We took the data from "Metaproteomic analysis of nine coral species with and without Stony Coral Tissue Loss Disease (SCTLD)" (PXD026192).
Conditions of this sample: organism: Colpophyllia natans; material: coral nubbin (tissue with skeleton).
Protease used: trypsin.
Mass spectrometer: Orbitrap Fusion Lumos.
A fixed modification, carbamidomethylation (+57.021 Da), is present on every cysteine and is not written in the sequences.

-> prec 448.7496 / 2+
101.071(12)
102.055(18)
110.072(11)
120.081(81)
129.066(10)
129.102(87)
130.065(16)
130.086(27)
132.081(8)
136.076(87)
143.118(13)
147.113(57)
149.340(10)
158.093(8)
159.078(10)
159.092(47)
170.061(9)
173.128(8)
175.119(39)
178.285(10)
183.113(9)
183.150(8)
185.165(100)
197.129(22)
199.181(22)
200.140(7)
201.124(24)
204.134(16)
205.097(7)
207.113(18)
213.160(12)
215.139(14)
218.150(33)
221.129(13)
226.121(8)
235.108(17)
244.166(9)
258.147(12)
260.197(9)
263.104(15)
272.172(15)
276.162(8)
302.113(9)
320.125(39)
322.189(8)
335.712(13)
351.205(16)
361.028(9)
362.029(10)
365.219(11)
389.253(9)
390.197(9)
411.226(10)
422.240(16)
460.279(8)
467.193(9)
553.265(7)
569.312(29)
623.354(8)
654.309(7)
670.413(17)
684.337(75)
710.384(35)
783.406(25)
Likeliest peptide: IVDFGFAK
Certainty: 50%
Close rivals: LVDFGFAK, 50%
The I/L forms fit the peaks equally well.
Measured neutral mass: 895.485 Da
Peak identities (first sequence): 120.08 [imm. F], 129.10 [y1-H2O], 130.09 [y1-NH3], 147.11 [y1], 185.17 [a2], 200.14 [y2-H2O], 201.12 [y2-NH3], 213.16 [b2], 218.15 [y2], 320.13 [internal DFG], 365.22 [y3], 422.24 [y4], 467.19 [internal DFGF], 569.31 [y5], 684.34 [y6], 783.41 [y7]